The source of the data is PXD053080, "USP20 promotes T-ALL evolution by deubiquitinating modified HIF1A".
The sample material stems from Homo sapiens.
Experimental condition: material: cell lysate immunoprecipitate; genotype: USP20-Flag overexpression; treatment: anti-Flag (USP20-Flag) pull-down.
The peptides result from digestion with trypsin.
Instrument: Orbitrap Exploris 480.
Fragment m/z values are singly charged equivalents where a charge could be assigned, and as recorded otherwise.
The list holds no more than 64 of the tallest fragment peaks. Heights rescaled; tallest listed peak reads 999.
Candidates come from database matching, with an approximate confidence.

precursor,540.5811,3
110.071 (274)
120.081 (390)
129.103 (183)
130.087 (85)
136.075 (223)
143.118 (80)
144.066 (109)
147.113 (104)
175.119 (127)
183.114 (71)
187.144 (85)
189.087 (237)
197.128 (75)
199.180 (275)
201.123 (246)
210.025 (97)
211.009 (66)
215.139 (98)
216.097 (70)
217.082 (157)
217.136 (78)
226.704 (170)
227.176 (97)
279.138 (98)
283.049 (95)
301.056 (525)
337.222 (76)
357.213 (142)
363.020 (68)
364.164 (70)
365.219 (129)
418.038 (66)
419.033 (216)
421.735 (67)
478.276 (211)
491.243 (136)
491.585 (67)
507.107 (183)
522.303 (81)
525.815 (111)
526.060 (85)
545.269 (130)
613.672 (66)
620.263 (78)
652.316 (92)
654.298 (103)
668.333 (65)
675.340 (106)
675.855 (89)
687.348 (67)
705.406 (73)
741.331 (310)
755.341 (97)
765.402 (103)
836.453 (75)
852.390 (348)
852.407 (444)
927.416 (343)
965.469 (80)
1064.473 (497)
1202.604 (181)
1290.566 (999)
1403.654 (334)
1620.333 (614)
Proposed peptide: DTLPEHWSYGVC[Carbamidomethyl]R, firm
Modified residues: carbamidomethylation on C12; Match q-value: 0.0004; Protein: Pleckstrin homology domain-containing family A member 7 (PLEKHA7, Q6IQ23); Neutral mass: 1618.721 Da; Stretches of unproven order: D1-T2, P4-E5, G10-C12
Ions assigned: 110.071 (immonium H); 136.075 (immonium Y); 175.119 (y1); 189.087 (a2); 217.082 (b2); 364.164 (internal PEH); 491.243 (y4); 654.298 (y5); 741.331 (y6); 927.416 (y7); 1064.473 (y8); 1290.566 (y10); 1403.654 (y11)